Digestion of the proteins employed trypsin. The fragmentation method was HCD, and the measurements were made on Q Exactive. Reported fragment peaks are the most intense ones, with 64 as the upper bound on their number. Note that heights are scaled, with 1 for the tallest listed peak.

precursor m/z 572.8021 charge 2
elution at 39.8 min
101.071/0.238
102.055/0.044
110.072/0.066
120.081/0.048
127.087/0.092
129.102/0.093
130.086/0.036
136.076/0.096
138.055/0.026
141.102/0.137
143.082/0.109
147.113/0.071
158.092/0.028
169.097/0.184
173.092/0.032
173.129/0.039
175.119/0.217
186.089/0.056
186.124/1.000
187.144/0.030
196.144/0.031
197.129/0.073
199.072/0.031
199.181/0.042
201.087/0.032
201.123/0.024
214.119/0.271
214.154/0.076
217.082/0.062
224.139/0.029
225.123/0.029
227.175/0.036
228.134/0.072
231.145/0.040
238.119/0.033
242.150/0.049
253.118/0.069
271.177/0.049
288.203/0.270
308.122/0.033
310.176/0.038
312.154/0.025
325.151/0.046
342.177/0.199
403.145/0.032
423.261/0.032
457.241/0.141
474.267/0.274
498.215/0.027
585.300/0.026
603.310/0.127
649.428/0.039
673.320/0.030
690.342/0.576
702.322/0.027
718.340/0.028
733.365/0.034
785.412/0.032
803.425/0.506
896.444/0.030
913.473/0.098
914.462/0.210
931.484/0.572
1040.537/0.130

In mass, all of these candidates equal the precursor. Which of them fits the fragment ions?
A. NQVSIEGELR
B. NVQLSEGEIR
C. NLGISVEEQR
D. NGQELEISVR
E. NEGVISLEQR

B; NVQLSEGEIR.

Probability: 99%
Interpreted peaks:
mz,ion
175.119,y1
288.203,y2
474.267,y4
603.310,y5
690.342,y6
803.425,y7
931.484,y8
214.119,b2
342.177,b3
158.092,y1-NH3
271.177,y2-NH3
457.241,y4-NH3
585.300,y5-H2O
673.320,y6-NH3
785.412,y7-H2O
913.473,y8-H2O
914.462,y8-NH3
325.151,b3-NH3
186.124,a2
173.129,LS-CO internal
199.072,SE-H2O internal
201.123,LS internal
214.154,QL-CO internal
217.082,SE internal
228.134,VQ internal
242.150,QL internal
403.145,SEGE internal
101.071,imm Q
102.055,imm E